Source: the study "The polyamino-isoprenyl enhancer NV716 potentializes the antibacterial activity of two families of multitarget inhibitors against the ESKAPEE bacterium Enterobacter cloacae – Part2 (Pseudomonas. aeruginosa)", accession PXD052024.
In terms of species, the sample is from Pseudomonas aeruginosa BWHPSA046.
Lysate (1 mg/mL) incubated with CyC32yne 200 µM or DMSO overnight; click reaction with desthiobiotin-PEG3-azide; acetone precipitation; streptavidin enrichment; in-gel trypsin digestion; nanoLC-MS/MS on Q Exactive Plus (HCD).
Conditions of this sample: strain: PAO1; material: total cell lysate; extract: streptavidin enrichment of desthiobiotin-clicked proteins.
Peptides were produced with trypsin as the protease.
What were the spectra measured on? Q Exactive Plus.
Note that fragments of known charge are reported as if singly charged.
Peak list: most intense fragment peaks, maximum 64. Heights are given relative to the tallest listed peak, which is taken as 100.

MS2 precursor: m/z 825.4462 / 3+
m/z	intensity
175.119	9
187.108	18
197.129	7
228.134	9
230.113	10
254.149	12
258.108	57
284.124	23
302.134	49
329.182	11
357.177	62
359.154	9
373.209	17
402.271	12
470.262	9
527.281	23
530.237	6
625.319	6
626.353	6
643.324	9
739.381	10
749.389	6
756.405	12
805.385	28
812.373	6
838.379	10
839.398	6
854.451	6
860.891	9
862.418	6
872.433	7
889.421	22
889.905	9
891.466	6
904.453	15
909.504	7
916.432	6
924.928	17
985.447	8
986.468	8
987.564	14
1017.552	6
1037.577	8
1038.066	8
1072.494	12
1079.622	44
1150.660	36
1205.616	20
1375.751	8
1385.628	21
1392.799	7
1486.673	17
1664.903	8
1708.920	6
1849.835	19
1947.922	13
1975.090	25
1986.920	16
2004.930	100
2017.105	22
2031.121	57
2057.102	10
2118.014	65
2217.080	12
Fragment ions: y4 = 402.27; y10 = 1079.62; y11 = 1150.66; y13 = 1392.80; y16²⁺ = 854.45; y19 = 2017.11; y20²⁺ = 1037.58; b2 = 187.11; b3 = 302.13; y20-NH3 = 2057.10; b3-H2O = 284.12; internal VGP = 254.15; internal SDVG = 359.15; internal PVIDAE = 625.32
Peptide: VSDVGPVIDAEAK[Carbamyl]AGLEQHIAALK, 40% or something else, 60%
Neutral mass: 2473.317 Da